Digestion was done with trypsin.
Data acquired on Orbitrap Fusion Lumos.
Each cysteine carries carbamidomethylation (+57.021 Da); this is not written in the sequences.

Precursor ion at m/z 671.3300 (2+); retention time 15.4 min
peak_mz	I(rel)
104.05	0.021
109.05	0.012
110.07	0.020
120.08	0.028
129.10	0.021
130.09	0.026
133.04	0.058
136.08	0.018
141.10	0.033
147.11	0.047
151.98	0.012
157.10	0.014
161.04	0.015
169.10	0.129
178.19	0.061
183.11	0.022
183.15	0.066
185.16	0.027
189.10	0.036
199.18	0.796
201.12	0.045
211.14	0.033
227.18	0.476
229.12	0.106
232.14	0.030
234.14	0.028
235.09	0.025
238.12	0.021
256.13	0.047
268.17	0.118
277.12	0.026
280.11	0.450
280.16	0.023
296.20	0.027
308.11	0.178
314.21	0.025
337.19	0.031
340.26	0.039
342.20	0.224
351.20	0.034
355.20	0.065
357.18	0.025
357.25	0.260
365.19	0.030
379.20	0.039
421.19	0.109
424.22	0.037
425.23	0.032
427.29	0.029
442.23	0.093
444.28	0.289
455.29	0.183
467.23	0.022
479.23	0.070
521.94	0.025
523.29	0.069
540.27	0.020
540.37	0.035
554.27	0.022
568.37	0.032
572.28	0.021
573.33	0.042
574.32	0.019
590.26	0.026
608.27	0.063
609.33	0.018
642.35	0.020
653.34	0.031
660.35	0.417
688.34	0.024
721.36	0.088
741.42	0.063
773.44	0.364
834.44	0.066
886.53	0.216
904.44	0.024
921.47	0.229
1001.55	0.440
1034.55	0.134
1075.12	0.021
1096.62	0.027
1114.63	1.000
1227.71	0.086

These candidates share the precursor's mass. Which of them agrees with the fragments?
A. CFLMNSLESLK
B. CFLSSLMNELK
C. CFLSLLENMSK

Which one? C, CFLSLLENMSK. Compare the matched b and y ions: 5 for A, 6 for B and 11 for C.

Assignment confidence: 0.99
Assignments: 104.05: Imm-M | 120.08: Imm-F | 129.10: y1-H2O | 130.09: y1-NH3 | 133.04: a1 | 147.11: y1 | 234.14: y2 | 280.11: a2 | 308.11: b2 | 365.19: y3 | 421.19: b3 | 479.23: y4 | 590.26: y5-H2O | 608.27: y5 | 721.36: y6 | 834.44: y7 | 904.44: y8-NH3 | 921.47: y8 | 1034.55: y9